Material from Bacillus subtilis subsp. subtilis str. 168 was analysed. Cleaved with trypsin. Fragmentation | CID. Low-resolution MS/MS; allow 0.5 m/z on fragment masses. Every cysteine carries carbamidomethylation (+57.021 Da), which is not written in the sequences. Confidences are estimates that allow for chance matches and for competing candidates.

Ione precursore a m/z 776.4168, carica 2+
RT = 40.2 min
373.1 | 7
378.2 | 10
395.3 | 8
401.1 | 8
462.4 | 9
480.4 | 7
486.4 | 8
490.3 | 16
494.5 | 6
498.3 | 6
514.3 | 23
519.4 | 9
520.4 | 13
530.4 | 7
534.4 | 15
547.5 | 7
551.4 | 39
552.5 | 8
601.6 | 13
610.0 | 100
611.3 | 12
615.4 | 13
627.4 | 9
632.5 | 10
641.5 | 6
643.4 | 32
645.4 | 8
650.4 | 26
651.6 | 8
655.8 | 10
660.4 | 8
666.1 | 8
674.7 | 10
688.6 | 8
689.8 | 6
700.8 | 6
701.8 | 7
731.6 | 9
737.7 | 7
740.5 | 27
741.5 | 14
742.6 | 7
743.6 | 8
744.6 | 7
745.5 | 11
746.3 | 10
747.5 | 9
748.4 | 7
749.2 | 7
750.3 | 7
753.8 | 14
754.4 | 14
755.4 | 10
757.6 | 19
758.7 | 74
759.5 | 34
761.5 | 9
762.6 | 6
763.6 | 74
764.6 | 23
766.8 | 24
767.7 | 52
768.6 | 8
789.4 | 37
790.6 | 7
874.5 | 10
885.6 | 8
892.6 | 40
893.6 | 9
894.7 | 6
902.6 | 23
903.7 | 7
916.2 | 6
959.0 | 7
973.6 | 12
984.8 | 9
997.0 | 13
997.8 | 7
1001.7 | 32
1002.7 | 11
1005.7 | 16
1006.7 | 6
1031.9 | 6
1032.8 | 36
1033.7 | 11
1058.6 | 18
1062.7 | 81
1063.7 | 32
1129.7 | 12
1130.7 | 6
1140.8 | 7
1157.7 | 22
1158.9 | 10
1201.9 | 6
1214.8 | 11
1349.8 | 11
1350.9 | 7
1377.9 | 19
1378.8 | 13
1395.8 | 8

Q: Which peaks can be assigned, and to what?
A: 395.3 = y3, 551.4 = y5, 650.4 = y6, 763.6 = y7, 892.6 = y8, 1005.7 = y9, 1062.7 = y10, 610.0 = y11 2+, 674.7 = y12 2+, 490.3 = b4, 547.5 = b5, 660.4 = b6, 789.4 = b7, 902.6 = b8, 1001.7 = b9, 1058.6 = b10, 1157.7 = b11, 1214.8 = b12, 1377.9 = b13, 534.4 = y5-NH3, 1201.9 = y11-NH3, 530.4 = b5-NH3, 643.4 = b6-NH3, 885.6 = b8-NH3, 1140.8 = b11-NH3, 462.4 = a4, 519.4 = a5, 761.5 = a7, 1129.7 = a11, 632.5 = a6 or y6-H2O, 874.5 = y8-H2O or a8, 767.7 = precursor-H2O 2+, 552.5 = y5 isotope, 651.6 = y6 isotope, 764.6 = y7 isotope, 790.6 = b7 isotope, 893.6 = y8 isotope, 903.7 = b8 isotope, 1002.7 = b9 isotope, 1006.7 = y9 isotope, 1063.7 = y10 isotope, 1158.9 = b11 isotope, 1378.8 = b13 isotope

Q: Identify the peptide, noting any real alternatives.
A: {"GFERGLELVGVGYR": "99%"}